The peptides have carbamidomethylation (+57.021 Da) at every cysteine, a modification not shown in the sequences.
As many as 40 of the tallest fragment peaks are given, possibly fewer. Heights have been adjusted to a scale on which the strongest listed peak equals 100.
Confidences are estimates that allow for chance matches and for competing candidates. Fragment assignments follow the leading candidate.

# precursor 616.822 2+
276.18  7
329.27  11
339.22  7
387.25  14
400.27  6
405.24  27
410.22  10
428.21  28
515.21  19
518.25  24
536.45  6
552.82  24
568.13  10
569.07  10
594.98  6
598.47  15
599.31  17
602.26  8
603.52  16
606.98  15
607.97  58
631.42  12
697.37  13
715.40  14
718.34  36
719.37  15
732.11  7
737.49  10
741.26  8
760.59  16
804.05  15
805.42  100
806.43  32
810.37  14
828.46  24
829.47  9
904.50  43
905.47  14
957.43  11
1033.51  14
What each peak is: 276.18: y2, 329.27: b4, 387.25: y3-H2O, 400.27: a5, 405.24: y3, 410.22: b5-H2O, 428.21: b5, 515.21: b6, 518.25: y4, 552.82: y10(2+), 602.26: b7, 607.97: precursor-H2O(2+), 631.42: y5, 697.37: b8-H2O, 715.40: b8, 718.34: y6, 719.37: y6 iso1, 805.42: y7, 806.43: y7 iso1, 810.37: b9-H2O, 828.46: b9, 829.47: b9 iso1, 904.50: y8, 905.47: y8 iso1, 957.43: b10, 1033.51: y9
Rank 1: GAAEVSSILEEK (99%)
Chemical formula: C52H89N13O21; Share of listed intensity explained: 79%; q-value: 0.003; Peptide ends: one end was not made by the enzyme

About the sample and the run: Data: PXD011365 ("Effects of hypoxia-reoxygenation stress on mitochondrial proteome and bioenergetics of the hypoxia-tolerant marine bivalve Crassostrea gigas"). The specimen is from Magallana gigas. Conditions of this sample: material: gill mitochondria; extract: phosphoprotein-enriched mitochondrial proteins. The digest was prepared with trypsin. The fragmentation method was CID. Fragments were measured at unit resolution, so match them within 0.5 m/z.